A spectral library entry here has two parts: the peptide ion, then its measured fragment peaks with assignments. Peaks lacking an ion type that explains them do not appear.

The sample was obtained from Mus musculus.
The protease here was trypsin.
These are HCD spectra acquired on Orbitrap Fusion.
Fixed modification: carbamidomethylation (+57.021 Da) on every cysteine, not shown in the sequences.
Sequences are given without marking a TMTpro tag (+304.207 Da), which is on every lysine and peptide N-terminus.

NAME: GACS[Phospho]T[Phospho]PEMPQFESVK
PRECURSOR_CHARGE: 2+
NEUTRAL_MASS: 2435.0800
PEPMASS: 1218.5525
#m/z, intensità, assegnazione
305.215, 0.261, whole tag
362.236, 0.151, b1
433.273, 0.363, b2
451.320, 1.000, y1
550.392, 0.108, y2
593.306, 0.340, b3
637.424, 0.160, y3
662.326, 0.182, b4-H3PO4
766.462, 0.120, y4
913.530, 0.185, y5
1138.644, 0.914, y7
1269.669, 0.187, y8
1477.768, 0.155, y10-H2O
1495.777, 0.574, y10
END
Estimated confidence: 99%

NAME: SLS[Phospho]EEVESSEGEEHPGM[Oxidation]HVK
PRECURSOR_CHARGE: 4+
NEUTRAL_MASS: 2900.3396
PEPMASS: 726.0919
#m/z, intensità, assegnazione
110.071, 0.225, immonium H
201.123, 0.094, internal EV-CO
217.082, 0.073, internal ES
229.119, 0.138, internal EV
305.215, 0.100, whole tag
392.247, 0.117, b1
451.320, 0.286, y1
462.784, 0.115, y6-CH4SO(2+)
494.783, 0.182, y6(2+)
505.332, 0.094, b2
550.389, 0.075, y2
563.311, 0.100, y7(2+)
574.352, 0.138, b3-H3PO4
687.447, 0.098, y3
688.866, 0.144, y10-CH4SO(2+)
692.354, 0.075, y9(2+)
703.396, 0.327, b4-H3PO4
720.865, 0.350, y10(2+)
776.378, 0.102, y11-H2O(2+)
785.392, 0.080, y11(2+)
785.890, 0.113, y11(2+)+i
796.905, 0.116, y12-CH4SO(2+)
828.899, 0.198, y12(2+)
832.437, 1.000, b5-H3PO4
840.419, 0.327, y13-CH4SO(2+)
872.415, 0.338, y13(2+)
904.942, 0.091, y14-CH4SO(2+)
924.555, 0.319, y6-CH4SO
928.434, 0.086, y14-NH3(2+)
930.412, 0.525, b5
931.510, 0.151, b6-H3PO4
936.943, 0.178, y14(2+)
988.561, 0.240, y6
END
Estimated confidence: 99%

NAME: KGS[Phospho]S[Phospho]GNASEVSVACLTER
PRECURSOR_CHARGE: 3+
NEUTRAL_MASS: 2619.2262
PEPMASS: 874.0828
#m/z, intensità, assegnazione
175.119, 0.605, y1
305.214, 0.143, whole tag
369.262, 0.305, b1(2+)
397.773, 0.110, b2(2+)
405.210, 0.166, y3
432.283, 0.321, b3-H3PO4(2+)
515.781, 0.140, b4-H3PO4(2+)
601.315, 0.196, b6-H3PO4(2+)
650.307, 0.138, b6(2+)
678.325, 0.192, y5
685.824, 0.108, b7(2+)
744.868, 0.125, b9-H3PO4(2+)
749.361, 0.422, y6
794.410, 0.107, b10-H3PO4(2+)
841.424, 1.000, precursor-H3PO4(3+)
935.461, 0.731, y8
1034.529, 0.404, y9
1163.573, 0.314, y10
1250.605, 0.462, y11
1321.641, 0.273, y12
1492.708, 0.359, y14
END
Estimated confidence: 99%

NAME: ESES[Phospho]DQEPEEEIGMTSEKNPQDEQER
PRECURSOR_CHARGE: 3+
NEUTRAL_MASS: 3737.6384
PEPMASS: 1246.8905
#m/z, intensità, assegnazione
175.119, 0.161, y1
305.215, 0.084, whole tag
356.145, 0.070, internal EPE
432.220, 0.085, y3
434.258, 0.213, b1
485.188, 0.082, internal EPEE
521.289, 0.065, b2
561.263, 0.362, y4
650.335, 0.093, b3
676.289, 0.064, y5
719.357, 0.074, b4-H3PO4
788.895, 0.058, y10(2+)
834.385, 0.190, b5-H3PO4
882.938, 0.097, y12(2+)
901.402, 0.303, y7
932.361, 0.089, b5
976.974, 0.135, y14(2+)
1015.450, 0.107, y8
1091.481, 0.233, b7-H3PO4
1189.460, 0.123, b7
1214.233, 0.284, precursor-H3PO4(3+)
1214.565, 1.000, precursor-H3PO4(3+)+i
1241.217, 0.071, precursor-NH3(3+)
1275.597, 0.192, y19(2+)
1395.649, 0.074, y21-NH3(2+)
END
Estimated confidence: 99%

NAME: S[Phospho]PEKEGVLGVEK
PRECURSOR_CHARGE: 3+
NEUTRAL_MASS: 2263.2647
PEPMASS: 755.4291
#m/z, intensità, assegnazione
305.215, 0.154, whole tag
451.320, 0.254, y1
472.213, 0.056, b1
516.822, 0.046, b4-H3PO4(2+)
580.364, 0.233, y2
609.853, 0.062, b6-H3PO4(2+)
630.334, 0.072, b5(2+)
659.390, 0.188, b7-H3PO4(2+)
679.432, 0.092, y3
708.373, 0.102, b7(2+)
715.930, 0.180, b8-H3PO4(2+)
722.771, 1.000, precursor-H3PO4(3+)
736.453, 0.369, y4
744.440, 0.063, b9-H3PO4(2+)
764.920, 0.065, b8(2+)
783.990, 0.118, y9(2+)
849.535, 0.265, y5
888.032, 0.065, y11-H2O(2+)
897.036, 0.375, y11(2+)
944.539, 0.048, internal PEKEGV
1134.669, 0.071, y8
END
Estimated confidence: 99%